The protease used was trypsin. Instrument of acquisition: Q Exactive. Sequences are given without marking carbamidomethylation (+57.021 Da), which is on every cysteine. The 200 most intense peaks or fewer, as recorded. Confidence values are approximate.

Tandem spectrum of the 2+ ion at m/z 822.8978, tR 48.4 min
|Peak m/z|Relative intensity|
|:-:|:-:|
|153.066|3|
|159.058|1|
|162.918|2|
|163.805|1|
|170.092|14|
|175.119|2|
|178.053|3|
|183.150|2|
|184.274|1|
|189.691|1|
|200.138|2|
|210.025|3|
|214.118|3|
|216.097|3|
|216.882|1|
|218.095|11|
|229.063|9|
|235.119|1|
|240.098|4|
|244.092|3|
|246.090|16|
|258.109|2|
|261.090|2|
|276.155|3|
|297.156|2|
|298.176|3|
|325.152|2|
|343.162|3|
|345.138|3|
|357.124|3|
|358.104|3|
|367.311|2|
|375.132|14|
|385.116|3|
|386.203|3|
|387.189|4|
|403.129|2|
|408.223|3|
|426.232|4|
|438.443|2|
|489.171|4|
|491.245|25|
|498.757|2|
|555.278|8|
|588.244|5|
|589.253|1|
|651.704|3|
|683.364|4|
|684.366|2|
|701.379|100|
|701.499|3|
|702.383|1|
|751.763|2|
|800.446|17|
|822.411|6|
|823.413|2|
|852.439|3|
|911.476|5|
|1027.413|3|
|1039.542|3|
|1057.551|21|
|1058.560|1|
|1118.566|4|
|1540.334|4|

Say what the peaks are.
int NV at 214.118 | int SQ at 216.097 | a2 at 218.095 | b2-NH3 at 229.063 | int EQ-H2O at 240.098 | int EN at 244.092 | b2 at 246.090 | int EQ at 258.109 | int ME at 261.090 | y2 at 276.155 | int PLS at 298.176 | int ENV-H2O at 325.152 | int ENV at 343.162 | int SQE at 345.138 | b3-H2O at 357.124 | b3-NH3 at 358.104 | b3 at 375.132 | y3-H2O at 386.203 | y3-NH3 at 387.189 | int PLSQ at 426.232 | b4 at 489.171 | y4 at 491.245 | int PLSQE at 555.278 | b5 at 588.244 | b5 13C at 589.253 | y6-H2O at 683.364 | y6-H2O 13C at 684.366 | y6 at 701.379 | y6 13C at 702.383 | y7 at 800.446 | y8-NH3 at 911.476 | y9-H2O at 1039.542 | y9 at 1057.551 | y9 13C at 1058.560

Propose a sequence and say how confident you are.
NMENVEQVPLSQEK (99%)

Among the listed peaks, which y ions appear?
y2, y4, y6, y7 and y9.

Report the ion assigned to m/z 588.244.
For m/z 588.244, the assignment is b5: the first 5 residues (NMENV), charge 1+.

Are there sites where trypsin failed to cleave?
Missed cleavages: none.